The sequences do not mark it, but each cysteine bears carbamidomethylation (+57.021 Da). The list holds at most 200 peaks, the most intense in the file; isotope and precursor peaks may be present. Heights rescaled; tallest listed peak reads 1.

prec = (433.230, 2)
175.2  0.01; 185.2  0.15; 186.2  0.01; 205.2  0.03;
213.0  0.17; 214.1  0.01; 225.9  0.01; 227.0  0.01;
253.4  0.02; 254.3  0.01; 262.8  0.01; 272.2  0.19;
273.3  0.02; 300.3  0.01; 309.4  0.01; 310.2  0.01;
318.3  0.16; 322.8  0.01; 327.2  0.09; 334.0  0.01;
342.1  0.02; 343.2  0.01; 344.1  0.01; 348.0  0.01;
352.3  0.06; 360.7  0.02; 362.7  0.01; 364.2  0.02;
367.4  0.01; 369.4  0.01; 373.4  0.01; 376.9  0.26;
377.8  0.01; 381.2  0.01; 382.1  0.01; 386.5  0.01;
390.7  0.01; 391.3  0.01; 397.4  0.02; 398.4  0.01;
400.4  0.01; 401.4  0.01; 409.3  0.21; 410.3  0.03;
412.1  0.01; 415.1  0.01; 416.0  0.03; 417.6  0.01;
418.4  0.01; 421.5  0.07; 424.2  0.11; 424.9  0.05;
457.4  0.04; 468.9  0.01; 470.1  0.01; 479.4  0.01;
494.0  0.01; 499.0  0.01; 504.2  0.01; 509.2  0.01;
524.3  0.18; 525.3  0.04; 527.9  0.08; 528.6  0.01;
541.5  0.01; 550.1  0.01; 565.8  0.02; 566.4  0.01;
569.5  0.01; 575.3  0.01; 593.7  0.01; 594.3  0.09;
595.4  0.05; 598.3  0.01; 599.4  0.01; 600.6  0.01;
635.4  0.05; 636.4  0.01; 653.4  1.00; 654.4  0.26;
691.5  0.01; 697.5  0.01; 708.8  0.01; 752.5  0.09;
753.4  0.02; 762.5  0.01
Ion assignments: y(2) 272.2, y(3) 409.3, y(4) 524.3, y(5) 653.4, y(5)²⁺ 327.2, y(6) 752.5, y(6)²⁺ 376.9, b(4) 457.4, b(5) 594.3, y(5)-H2O 635.4, y(5)-H2O²⁺ 318.3, a(2) 185.2, parent-H2O²⁺ 424.2, y(3) iso1 410.3, y(4) iso1 525.3, b(5) iso1 595.4, y(5)-H2O iso1 636.4, y(5) iso1 654.4, y(6) iso1 753.4
Rank 1: IVEDHPR
How sure: high
Modified residues: none
Calculated monoisotopic mass: 864.4454 Da
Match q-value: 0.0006
Protein's organism: Oryza sativa

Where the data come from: The analysed material came from Oryza sativa. Peptides were generated by digestion with trypsin. Instrument: LTQ Orbitrap. Fragment masses are of low resolution, good to about 0.5 m/z.